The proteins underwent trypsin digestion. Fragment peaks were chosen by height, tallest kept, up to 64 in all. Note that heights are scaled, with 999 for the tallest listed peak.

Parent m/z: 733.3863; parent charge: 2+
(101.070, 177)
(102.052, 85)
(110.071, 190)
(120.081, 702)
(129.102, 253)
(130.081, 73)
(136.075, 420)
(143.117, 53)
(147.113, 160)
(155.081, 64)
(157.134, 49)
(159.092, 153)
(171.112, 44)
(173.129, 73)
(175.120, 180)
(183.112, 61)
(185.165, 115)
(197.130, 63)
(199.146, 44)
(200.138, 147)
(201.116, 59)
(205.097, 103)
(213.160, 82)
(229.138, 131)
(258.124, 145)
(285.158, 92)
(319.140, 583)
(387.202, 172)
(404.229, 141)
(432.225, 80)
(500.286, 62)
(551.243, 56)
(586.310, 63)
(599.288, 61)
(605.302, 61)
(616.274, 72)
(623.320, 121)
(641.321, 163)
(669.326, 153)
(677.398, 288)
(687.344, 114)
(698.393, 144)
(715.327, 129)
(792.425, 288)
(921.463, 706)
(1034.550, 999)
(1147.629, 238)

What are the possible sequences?
  FGNILEDFEILR [0.99]

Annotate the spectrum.
1034.55 → y8
921.46 → y7
120.08 → imm F
319.14 → b3
792.43 → y6
677.40 → y5
1147.63 → y9
175.12 → y1
404.23 → a4
205.10 → b2
285.16 → int GNI
432.23 → b4

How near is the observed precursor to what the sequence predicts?
theoretical_mz=733.3879; error=-2.2 ppm.